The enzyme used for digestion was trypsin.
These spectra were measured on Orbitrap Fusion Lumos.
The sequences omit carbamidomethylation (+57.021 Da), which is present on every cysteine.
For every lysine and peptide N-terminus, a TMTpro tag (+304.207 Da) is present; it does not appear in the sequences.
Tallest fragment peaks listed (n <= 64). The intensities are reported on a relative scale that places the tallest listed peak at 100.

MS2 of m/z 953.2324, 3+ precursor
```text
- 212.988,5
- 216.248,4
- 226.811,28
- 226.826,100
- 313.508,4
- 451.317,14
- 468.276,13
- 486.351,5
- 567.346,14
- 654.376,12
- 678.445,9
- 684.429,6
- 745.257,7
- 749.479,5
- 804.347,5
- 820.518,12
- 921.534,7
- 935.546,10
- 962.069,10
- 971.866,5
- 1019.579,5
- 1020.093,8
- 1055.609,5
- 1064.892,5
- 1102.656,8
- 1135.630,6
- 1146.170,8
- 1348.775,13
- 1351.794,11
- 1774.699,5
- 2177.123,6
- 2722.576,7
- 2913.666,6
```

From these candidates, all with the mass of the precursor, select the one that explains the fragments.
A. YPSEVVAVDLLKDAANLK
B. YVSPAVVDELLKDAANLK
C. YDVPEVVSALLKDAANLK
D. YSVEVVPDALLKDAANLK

B fits best.

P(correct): 0.99
Fragment matches: y1 (451.32) | b1 (468.28) | b2 (567.35) | b3 (654.38) | y3 (678.45) | y7++ (684.43) | y4 (749.48) | y5 (820.52) | b6 (921.53) | y6 (935.55) | b12++ (962.07) | b13++ (1019.58) | y15++ (1102.66) | b8 (1135.63) | y16++ (1146.17)